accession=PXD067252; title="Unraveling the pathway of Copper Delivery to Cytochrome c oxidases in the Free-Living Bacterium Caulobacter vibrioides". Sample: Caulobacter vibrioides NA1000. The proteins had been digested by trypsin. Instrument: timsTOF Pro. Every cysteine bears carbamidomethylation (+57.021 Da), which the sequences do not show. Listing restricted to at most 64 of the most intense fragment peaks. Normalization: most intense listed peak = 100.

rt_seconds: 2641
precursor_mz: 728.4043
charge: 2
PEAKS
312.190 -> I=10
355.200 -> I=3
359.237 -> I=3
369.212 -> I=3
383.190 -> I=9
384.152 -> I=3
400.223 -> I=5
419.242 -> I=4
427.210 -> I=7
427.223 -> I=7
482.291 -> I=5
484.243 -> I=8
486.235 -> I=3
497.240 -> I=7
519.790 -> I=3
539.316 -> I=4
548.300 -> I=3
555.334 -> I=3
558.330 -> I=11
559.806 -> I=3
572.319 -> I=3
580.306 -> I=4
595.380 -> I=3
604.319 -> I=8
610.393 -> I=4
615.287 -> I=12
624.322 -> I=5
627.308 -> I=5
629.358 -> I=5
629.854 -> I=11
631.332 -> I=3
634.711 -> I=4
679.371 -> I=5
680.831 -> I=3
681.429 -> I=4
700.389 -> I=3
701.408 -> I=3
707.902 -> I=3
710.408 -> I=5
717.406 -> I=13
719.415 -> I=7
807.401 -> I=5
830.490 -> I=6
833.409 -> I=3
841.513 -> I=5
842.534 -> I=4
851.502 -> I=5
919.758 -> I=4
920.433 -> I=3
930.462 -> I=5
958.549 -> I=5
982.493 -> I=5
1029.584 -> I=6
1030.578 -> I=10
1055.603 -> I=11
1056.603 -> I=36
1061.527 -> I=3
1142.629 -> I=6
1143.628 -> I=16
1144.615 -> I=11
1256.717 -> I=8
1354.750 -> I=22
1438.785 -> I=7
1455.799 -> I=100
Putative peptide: TPLN(deam)GMLGLAQALR
Assignment confidence: 75%
Could also be: none of these, 25%
Precursor neutral mass: 1454.794 Da
Fragment matches:
- precursor+, 1455.799
- y13+, 1354.750
- b6+, 615.287
- y11+, 1144.615
- y5+, 558.330
- b3+, 312.190
- b5+, 484.243
- b4+, 427.223
- y10+, 1029.584
- y12++, 629.358
- y8+, 841.513
- y3+, 359.237